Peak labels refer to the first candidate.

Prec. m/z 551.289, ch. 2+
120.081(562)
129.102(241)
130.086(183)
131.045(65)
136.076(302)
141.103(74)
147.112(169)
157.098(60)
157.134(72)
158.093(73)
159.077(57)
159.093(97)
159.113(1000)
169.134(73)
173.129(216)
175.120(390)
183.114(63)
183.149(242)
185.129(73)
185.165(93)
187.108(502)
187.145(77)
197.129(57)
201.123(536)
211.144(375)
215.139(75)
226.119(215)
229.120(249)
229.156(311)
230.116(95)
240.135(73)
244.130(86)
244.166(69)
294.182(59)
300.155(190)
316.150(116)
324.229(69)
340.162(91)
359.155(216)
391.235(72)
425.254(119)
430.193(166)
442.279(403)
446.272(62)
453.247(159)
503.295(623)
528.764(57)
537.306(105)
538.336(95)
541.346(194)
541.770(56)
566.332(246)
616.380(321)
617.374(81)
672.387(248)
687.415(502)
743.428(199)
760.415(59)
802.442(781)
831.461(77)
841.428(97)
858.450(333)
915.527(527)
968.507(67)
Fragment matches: 175.120 (y1 +R); 442.279 (y4 +PIG); 541.346 (y5 +V); 672.387 (y6 +M); 743.428 (y7 +A); 858.450 (y8 +D); 131.045 (b1 +[+43.0058]-S); 244.130 (b2 +I); 359.155 (b3 +D); 430.193 (b4 +A); 158.093 (y1-NH3); 425.254 (y4-NH3); 841.428 (y8-NH3); 226.119 (b2-H2O); 300.155 (int IDA)
Likeliest peptide: [+43.0058]-SIDAMVPIGR
Certainty: highly likely, 90%
Alternative assignments: none
Calculated monoisotopic mass: 1100.5648 Da; Share of listed intensity explained: 23%; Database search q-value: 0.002

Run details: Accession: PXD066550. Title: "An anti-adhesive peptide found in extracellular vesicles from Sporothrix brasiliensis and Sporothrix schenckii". The sample originates from Sporothrix sp. EVs lyophilized, bead-lysed in 8 M urea, reduced (DTT), alkylated (iodoacetamide), trypsin-digested, stage-tip desalted; nanoLC C18 90-min gradient on Orbitrap Exploris 480, DDA with HCD. Digestion of the proteins employed trypsin. How were the spectra acquired? On Orbitrap Exploris 480, using HCD.